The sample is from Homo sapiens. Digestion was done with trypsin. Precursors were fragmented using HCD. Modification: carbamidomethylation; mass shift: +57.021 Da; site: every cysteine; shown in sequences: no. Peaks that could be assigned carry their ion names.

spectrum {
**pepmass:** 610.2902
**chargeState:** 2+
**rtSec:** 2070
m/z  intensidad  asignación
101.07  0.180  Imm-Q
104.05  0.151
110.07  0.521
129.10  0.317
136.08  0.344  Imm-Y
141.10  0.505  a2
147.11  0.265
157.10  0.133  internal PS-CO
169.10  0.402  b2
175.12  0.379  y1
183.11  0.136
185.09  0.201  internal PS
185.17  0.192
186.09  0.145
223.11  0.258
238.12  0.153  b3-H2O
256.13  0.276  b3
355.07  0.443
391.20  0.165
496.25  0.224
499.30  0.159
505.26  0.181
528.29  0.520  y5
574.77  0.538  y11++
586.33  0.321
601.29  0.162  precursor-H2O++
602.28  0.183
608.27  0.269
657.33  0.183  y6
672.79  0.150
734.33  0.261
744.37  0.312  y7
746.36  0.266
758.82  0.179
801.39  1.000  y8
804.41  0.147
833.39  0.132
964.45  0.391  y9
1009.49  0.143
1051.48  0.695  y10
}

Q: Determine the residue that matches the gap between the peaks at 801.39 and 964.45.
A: The gap amounts to 163.06; the matching residue is tyrosine (Y) at residue mass 163.06.

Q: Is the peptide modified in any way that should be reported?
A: None to report.

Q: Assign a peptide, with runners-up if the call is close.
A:
  APSYGSEGPAQR - confident

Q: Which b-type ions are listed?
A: b2 and b3.

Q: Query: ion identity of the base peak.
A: It is y8 at m/z 801.39: the last 8 residues (GSEGPAQR), charge 1+.